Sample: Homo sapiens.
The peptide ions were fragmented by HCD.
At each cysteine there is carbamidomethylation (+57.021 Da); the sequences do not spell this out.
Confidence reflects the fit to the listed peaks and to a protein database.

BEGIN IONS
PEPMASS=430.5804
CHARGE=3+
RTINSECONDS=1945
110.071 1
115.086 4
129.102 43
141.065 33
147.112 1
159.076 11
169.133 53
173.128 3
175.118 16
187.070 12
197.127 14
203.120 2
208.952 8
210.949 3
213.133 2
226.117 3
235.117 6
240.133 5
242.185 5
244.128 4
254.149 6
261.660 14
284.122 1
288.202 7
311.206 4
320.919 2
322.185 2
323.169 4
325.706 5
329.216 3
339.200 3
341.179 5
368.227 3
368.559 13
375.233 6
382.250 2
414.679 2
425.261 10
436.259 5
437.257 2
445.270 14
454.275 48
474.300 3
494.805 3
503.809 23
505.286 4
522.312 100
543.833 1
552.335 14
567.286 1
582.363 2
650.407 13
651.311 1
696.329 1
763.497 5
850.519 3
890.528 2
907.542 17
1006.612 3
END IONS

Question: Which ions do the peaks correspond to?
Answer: 175.118 is y_1 | 288.202 is y_2 | 425.261 is y_3 | 213.133 is y_3²⁺ | 522.312 is y_4 | 261.660 is y_4²⁺ | 650.407 is y_5 | 325.706 is y_5²⁺ | 763.497 is y_6 | 382.250 is y_6²⁺ | 850.519 is y_7 | 907.542 is y_8 | 454.275 is y_8²⁺ | 1006.612 is y_9 | 503.809 is y_9²⁺ | 552.335 is y_10²⁺ | 368.559 is y_10³⁺ | 187.070 is b_2 | 284.122 is b_3 | 505.286 is y_4-NH3 | 445.270 is y_8-H2O²⁺ | 494.805 is y_9-H2O²⁺ | 159.076 is a_2 | 169.133 is internal-PV-CO | 197.127 is internal-PV | 226.117 is internal-VGS-H2O | 235.117 is internal-PH | 242.185 is internal-LK | 244.128 is internal-VGS | 254.149 is internal-PVG | 311.206 is internal-SLK-H2O | 329.216 is internal-SLK | 341.179 is internal-PVGS | 582.363 is internal-PVGSLK | 110.071 is Imm-H

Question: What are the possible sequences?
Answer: ADPVGSLKPHLR (0.99)